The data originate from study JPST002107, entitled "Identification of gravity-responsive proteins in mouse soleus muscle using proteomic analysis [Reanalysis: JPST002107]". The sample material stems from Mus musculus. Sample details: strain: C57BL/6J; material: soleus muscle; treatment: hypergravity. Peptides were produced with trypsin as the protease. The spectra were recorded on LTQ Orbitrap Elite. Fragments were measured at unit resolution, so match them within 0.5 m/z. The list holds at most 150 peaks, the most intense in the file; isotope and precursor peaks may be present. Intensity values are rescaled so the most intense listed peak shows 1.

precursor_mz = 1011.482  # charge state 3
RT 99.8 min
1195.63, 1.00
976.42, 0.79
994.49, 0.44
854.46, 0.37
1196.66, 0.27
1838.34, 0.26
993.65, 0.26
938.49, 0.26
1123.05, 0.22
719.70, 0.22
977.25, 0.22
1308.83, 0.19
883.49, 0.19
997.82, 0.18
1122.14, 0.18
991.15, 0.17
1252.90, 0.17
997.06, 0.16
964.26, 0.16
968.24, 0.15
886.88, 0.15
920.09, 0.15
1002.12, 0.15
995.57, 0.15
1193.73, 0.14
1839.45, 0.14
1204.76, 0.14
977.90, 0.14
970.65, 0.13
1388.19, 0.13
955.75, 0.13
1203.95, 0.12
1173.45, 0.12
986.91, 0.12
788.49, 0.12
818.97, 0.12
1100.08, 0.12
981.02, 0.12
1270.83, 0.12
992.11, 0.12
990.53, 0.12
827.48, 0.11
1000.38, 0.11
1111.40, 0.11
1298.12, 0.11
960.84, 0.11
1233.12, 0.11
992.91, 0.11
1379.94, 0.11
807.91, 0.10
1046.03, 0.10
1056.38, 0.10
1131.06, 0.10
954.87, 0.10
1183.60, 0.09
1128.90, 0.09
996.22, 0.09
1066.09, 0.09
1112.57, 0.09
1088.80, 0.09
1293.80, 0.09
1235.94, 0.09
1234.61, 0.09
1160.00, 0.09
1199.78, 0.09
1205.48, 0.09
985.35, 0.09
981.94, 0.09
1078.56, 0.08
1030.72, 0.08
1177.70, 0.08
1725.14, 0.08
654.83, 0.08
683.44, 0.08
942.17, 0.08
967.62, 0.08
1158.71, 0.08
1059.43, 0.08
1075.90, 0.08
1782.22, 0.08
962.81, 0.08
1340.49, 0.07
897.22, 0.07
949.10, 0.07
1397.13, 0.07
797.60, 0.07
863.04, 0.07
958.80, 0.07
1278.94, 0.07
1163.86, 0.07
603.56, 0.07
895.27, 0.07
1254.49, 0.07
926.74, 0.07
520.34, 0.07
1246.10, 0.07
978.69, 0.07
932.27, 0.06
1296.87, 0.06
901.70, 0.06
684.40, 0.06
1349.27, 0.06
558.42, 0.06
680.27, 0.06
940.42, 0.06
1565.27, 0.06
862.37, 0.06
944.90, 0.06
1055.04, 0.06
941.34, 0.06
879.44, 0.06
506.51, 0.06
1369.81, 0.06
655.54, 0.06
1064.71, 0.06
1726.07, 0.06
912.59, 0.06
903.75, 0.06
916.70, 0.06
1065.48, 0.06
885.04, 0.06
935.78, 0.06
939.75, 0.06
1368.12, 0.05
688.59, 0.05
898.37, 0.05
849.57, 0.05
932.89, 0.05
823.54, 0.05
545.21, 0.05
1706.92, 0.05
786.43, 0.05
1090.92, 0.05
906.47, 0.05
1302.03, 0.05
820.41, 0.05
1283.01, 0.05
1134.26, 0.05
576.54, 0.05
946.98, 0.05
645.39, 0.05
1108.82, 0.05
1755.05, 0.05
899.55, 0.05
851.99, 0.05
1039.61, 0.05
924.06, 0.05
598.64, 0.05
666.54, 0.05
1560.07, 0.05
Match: (cam)-VTATYNQSPASFLSSILPSQPDYC(cam)NSK - very weak, 35%; something else - moderate, 65%
Measured neutral mass: 3031.424 Da
Identified fragments: 786.43 y6, 883.49 y7 +P, 1195.63 y10 +PSQ, 1308.83 y11 +L, 1056.38 y19++, 1163.86 y21++ +QS, 1388.19 y25++, 1177.70 b11, 719.70 b13++ +FL, 1725.14 b16 +SSI, 968.24 b18++ +LP, 993.65 y8-H2O, 994.49 y8-NH3, 995.57 y8-NH3 isotope, 1196.66 y10 isotope, 1726.07 b16 isotope